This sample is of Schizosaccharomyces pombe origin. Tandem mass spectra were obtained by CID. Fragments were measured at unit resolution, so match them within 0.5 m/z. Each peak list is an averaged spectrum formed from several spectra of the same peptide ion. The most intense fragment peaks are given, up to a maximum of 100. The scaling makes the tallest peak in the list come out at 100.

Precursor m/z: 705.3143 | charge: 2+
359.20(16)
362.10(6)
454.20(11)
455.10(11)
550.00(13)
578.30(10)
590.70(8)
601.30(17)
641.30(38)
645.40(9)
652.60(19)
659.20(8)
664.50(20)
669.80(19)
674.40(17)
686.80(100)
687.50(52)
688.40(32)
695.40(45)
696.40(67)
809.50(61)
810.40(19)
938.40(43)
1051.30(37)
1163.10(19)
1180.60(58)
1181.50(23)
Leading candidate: TQELENGM(+15.99)ENTK (0.99)
Modified residues: oxidation on M8 | Molecular formula: C55H92N16O25S | Matched intensity: 48% | From protein: Probable Rho-GTPase-activating protein 6 (rga6, O43027)
Fragment assignments: b3 = 359.20, y3 = 362.10, b4-H2O = 454.20, y10^2 = 590.70, b5 = 601.30, y6 = 695.40, precursor-H2O^2 = 696.40, y7 = 809.50, y7 isotope = 810.40, y8 = 938.40, y10 = 1180.60, y10 isotope = 1181.50